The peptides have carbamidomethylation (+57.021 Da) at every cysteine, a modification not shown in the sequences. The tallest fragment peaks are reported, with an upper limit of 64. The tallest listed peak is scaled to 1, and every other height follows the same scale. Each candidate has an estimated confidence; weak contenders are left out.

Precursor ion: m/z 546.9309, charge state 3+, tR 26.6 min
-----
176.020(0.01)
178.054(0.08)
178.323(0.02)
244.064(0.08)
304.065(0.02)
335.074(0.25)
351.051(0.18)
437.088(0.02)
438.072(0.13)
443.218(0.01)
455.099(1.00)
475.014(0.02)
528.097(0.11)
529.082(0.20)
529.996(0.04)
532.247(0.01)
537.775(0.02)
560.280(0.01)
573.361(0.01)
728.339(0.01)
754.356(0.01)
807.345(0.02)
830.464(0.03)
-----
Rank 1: KQDGDLVEFDAM[Oxidation]VR (tentative, 60%)
Neutral mass: 1637.771 Da
Ions assigned: 754.356 = y(6); 443.218 = b(8)(2+)

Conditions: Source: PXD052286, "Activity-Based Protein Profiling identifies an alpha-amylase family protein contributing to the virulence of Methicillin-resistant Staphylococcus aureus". The sample derives from Staphylococcus aureus. Conditions of this sample: strain: USA300 JE2; material: cells; medium: tryptic soy agar with 100 mM MgCl2; time: 24 h growth; extract: streptavidin enrichment of probe-labelled proteins. The proteins were cleaved with trypsin. Instrument used: LTQ Orbitrap. Fragmentation used: CID.